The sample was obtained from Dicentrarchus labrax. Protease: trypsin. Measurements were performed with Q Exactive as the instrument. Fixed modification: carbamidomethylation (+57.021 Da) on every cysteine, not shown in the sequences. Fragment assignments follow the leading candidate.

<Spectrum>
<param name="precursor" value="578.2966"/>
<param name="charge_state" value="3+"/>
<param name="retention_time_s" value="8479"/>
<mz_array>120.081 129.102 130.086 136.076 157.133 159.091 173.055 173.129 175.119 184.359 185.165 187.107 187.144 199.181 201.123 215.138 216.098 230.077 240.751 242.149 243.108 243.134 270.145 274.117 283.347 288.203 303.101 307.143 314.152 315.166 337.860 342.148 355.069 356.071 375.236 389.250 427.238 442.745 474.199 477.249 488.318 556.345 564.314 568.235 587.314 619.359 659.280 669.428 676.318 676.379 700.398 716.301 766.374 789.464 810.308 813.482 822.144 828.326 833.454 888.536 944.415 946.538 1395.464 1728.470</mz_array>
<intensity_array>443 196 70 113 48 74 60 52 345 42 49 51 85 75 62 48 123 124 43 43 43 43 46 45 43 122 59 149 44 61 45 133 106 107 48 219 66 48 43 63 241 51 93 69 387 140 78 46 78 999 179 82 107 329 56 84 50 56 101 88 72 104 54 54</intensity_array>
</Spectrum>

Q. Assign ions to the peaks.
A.
  173.06 b2
  173.13 internal VT-CO
  175.12 y1
  187.14 internal TL-CO
  201.12 internal VT
  215.14 internal TL
  230.08 b3
  242.15 internal LQ
  243.11 internal QN
  288.20 y2
  389.25 y3
  474.20 internal NMEV
  488.32 y4
  568.24 b6-NH3
  619.36 y5
  676.38 y6
  716.30 b7
  789.46 y7
  888.54 y8
  944.42 b9

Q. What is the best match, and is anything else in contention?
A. DGGLQNMEVLGMVTLR (confident)

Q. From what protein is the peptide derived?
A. Coatomer subunit delta (arcn1b, A0A8C4DWD4), residues 311 to 326.

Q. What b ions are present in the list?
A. b2, b3, b7 and b9.

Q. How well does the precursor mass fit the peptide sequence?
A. Calc. m/z 578.2955, error +1.8 ppm.

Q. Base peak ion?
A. At m/z 676.379: y6, corresponding to the last 6 residues (GMVTLR), charge 1+.